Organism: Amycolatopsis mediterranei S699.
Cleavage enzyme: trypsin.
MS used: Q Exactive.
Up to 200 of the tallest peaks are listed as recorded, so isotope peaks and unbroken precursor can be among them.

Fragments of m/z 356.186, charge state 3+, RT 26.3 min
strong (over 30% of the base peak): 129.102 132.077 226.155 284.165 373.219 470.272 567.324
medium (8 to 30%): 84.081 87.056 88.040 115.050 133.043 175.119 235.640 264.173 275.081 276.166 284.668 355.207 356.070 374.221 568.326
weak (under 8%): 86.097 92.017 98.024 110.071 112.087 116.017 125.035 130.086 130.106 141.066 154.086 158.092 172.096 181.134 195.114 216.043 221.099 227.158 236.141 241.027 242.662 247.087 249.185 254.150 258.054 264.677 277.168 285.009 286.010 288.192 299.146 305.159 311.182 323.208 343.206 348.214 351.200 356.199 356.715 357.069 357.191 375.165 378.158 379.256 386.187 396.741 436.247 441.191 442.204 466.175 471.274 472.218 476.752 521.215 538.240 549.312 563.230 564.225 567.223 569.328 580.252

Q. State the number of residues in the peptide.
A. Its length is 9 residues.

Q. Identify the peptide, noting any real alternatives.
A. NC(+57.02)PKPPPTR
Confidence: 0.99

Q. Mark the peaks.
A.
- 84.081: imm(K-NH3)
- 87.056: a1
- 112.087: imm(R-NH3)
- 133.043: imm(C(cam))
- 158.092: y1-NH3
- 175.119: y1
- 195.114: internal PP
- 226.155: internal PK
- 227.158: internal PK iso1
- 235.640: y4++
- 236.141: y4++ iso1
- 247.087: a2
- 258.054: b2-NH3
- 275.081: b2
- 276.166: y2
- 277.168: y2 iso1
- 284.165: y5++
- 284.668: y5++ iso1
- 299.146: b5++
- 323.208: internal PKP
- 348.214: y6++
- 355.207: y3-H2O
- 373.219: y3
- 374.221: y3 iso1
- 386.187: internal C(+57.02)PK
- 396.741: y7++
- 470.272: y4
- 471.274: y4 iso1
- 476.752: y8++
- 549.312: y5-H2O
- 567.324: y5
- 568.326: y5 iso1
- 569.328: y5 iso2
- 580.252: b5-NH3